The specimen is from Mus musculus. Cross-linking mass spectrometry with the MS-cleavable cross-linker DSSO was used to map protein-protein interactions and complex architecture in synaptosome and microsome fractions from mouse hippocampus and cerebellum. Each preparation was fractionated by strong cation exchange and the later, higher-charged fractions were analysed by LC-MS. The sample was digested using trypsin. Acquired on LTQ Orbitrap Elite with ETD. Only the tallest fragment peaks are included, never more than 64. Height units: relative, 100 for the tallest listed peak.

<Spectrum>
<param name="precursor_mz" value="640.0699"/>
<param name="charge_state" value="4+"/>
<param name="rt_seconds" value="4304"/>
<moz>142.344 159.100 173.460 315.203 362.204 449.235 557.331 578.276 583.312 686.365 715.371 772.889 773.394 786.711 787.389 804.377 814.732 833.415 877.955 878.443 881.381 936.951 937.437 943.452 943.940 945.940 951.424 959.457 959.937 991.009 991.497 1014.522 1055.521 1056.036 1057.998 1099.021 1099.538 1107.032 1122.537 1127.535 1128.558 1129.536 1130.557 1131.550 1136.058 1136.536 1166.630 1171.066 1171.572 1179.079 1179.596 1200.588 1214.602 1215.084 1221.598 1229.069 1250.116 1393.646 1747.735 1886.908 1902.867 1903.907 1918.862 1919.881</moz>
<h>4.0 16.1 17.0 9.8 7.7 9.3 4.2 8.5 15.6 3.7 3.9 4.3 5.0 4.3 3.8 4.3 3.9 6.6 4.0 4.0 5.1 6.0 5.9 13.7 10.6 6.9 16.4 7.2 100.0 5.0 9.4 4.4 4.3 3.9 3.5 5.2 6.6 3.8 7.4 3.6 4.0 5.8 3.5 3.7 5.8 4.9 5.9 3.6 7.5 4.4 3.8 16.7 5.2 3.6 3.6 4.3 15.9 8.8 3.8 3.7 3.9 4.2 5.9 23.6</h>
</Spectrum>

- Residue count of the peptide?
  Peptide length = 22 residues.

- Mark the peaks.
  1200.588 [c21++]; 159.100 [z1+]; 583.312 [z9++]; 315.203 [z2+]; 449.235 [c5+]; 1393.646 [c13+]; 578.276 [c6+]; 362.204 [c4+]; 1171.572 [z20++ M+1]; 1122.537 [c20++]; 936.951 [c17++]; 1166.630 [z9+H+]; 1129.536 [c11+]; 1099.021 [z18++]; 773.394 [z12++ M+1]; 991.009 [z16++]; 1014.522 [c10+]; 804.377 [c8+]; 1055.521 [z17++]; 772.889 [z12++]; 557.331 [z4+]; 877.955 [z14++]; 715.371 [z11++]; 686.365 [z5+]; 1127.535 [z19++]; 1171.066 [z20++]; 1057.998 [c19++]

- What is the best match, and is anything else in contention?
  TVSGSEEPLPDTYRPPEELERR, 99%

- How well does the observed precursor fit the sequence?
  The expected m/z is 640.0687, making the error +1.9 ppm.

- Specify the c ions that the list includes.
  c4, c5, c6, c8, c10, c11, c13, c17, c19, c20 and c21.

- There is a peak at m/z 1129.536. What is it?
  Assignment for m/z 1129.536: c11+, i.e. the first 11 residues (TVSGSEEPLPD), charge 1+.